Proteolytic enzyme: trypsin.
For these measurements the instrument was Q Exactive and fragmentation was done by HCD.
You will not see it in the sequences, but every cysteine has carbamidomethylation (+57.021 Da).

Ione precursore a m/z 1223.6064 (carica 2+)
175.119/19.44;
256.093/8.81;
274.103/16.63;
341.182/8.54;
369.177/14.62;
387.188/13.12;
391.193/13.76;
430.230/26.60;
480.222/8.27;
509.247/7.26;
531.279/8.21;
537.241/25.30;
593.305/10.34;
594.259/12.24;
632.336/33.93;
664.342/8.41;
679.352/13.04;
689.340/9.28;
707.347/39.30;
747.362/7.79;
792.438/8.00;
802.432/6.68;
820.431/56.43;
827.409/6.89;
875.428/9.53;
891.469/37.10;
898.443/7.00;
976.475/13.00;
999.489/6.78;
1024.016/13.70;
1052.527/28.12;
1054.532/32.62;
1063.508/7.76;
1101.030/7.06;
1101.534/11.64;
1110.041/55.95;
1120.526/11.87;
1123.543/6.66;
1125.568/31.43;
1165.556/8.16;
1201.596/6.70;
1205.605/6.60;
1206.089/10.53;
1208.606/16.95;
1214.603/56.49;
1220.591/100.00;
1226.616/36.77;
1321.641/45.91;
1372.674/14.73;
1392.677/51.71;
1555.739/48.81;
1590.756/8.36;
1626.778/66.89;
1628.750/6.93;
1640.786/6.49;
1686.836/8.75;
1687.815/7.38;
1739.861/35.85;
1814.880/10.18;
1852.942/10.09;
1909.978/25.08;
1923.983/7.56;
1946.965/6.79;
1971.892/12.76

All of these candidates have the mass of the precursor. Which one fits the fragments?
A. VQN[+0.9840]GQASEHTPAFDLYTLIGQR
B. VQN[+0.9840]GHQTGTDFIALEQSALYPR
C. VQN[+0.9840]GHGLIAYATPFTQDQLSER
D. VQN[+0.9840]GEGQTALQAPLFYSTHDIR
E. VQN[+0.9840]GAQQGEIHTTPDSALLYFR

Option C: VQN[+0.9840]GHGLIAYATPFTQDQLSER. Count the b and y ions that match: 4 for A, 7 for B, 27 for C, 5 for D and 4 for E.

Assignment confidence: confident
Peak assignments:
m/z 175.12: y1
m/z 391.19: y3
m/z 509.25: a5
m/z 537.24: b5
m/z 594.26: b6
m/z 632.34: y5
m/z 679.35: a7
m/z 689.34: b7-H2O
m/z 707.35: b7
m/z 747.36: y6
m/z 792.44: a8
m/z 820.43: b8
m/z 875.43: y7
m/z 891.47: b9
m/z 976.48: y8
m/z 1024.02: y18(2+)
m/z 1052.53: y19(2+)
m/z 1054.53: b10
m/z 1063.51: b20-NH3(2+)
m/z 1101.03: y20-H2O(2+)
m/z 1101.53: y20-NH3(2+)
m/z 1110.04: y20(2+)
m/z 1123.54: y9
m/z 1125.57: b11
m/z 1165.56: y21-NH3(2+)
m/z 1208.61: b12-H2O
m/z 1214.60: prec-H2O(2+)
m/z 1220.59: y10
m/z 1226.62: b12
m/z 1321.64: y11
m/z 1392.68: y12
m/z 1555.74: y13
m/z 1626.78: y14
m/z 1739.86: y15
m/z 1814.88: b17
m/z 1852.94: y16
m/z 1909.98: y17